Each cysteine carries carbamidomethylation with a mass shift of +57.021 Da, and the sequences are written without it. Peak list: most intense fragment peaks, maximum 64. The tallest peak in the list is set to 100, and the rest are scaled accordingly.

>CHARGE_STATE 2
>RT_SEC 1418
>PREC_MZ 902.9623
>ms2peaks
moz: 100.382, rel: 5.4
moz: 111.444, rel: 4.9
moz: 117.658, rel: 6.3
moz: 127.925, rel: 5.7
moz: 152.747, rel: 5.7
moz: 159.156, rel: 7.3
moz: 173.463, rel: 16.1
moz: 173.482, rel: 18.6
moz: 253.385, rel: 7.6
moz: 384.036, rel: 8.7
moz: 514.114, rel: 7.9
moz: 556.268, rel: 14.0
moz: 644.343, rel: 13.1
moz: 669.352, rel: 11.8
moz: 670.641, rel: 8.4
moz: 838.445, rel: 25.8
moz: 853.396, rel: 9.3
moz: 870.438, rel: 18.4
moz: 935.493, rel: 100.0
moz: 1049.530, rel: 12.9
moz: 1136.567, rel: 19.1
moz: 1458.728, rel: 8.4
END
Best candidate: APTASQISNPPPPPSSTR (0.90)
Monoisotopic mass: 1803.9115 Da; Bonds covered: 6 of 17; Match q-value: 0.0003; Source protein: Protein kinase inhibitor (pil1, B6K0R7); Location: 12-29; Measured neutral mass: 1803.910 Da
Ion assignments: y9+ = 935.49; y8+ = 838.45; y11+ = 1136.57; b9+ = 870.44; b6+ = 556.27; y6+ = 644.34; y10+ = 1049.53; b7+ = 669.35; b9-NH3+ = 853.40

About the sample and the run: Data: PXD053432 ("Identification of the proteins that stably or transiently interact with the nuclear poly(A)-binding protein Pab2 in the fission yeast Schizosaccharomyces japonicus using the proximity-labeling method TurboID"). Material from Schizosaccharomyces japonicus was analysed. Conditions of this sample: material: vegetative cells; genotype: Pab2-TurboID fusion; treatment: bait: Pab2-TurboID proximity labeling; extract: streptavidin enrichment of biotinylated proteins. Peptides were produced with trypsin as the protease. For these measurements the instrument was Orbitrap Fusion and fragmentation was done by HCD.